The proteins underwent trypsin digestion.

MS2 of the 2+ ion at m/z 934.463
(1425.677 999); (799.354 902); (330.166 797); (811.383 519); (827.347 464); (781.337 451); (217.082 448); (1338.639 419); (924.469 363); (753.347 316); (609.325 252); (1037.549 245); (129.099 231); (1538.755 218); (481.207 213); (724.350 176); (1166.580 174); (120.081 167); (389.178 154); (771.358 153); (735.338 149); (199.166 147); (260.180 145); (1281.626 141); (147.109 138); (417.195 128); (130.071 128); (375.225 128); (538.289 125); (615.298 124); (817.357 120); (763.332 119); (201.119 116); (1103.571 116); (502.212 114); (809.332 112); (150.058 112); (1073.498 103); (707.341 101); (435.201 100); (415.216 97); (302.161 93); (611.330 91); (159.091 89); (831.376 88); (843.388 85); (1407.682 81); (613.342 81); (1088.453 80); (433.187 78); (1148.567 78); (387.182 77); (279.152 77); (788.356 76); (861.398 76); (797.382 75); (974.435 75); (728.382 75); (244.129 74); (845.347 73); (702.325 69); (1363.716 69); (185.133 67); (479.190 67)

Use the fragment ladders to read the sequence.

The precursor at m/z 934.463, charge 2+, has a neutral mass of 1866.911 Da.

Stepping through the y ions from the C-terminus, beginning from water plus a proton (19.018):
y ion 375.225: +356.207 = a stretch of undetermined residues
y ion 538.289: +163.064 = Y
y ion 609.325: +71.036 = A
y ion 724.350: +115.025 = D
y ion 811.383: +87.033 = S
y ion 924.469: +113.086 = L/I
y ion 1037.549: +113.080 = L/I
y ion 1166.580: +129.031 = E
y ion 1281.626: +115.046 = D
y ion 1338.639: +57.013 = G
y ion 1425.677: +87.038 = S
y ion 1538.755: +113.078 = L/I
Step from the last y ion to MH+: 329.16 = a stretch of undetermined residues

b ions read from the N-terminal end; the starting point is a proton (1.007):
b2 217.082: +216.075 = a gap, perhaps C + L/I, or D + T, or E + S
b3 330.166: +113.084 = L/I
b ion 702.325: +372.159 = a gap consistent with W + W
b ion 831.376: +129.051 = E

Combined: <216.075>LLSGDELLSDAY<356.207>. These steps give only the mass of each gap. L is written for L/I.

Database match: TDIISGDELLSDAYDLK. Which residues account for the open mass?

216.075 = TD (calculated 216.075)
356.207 = DLK (calculated 356.206)
Calculated mass 1866.910 Da; observed 1866.911 Da.

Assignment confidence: confident, 99%
Assignments: 217.082 is b2, 330.166 is b3, 375.225 is y3, 538.289 is y4, 609.325 is y5, 702.325 is b7, 724.350 is y6, 811.383 is y7, 831.376 is b8, 924.469 is y8, 1037.549 is y9, 1148.567 is y10-H2O, 1166.580 is y10, 1281.626 is y11, 1338.639 is y12, 1407.682 is y13-H2O, 1425.677 is y13, 1538.755 is y14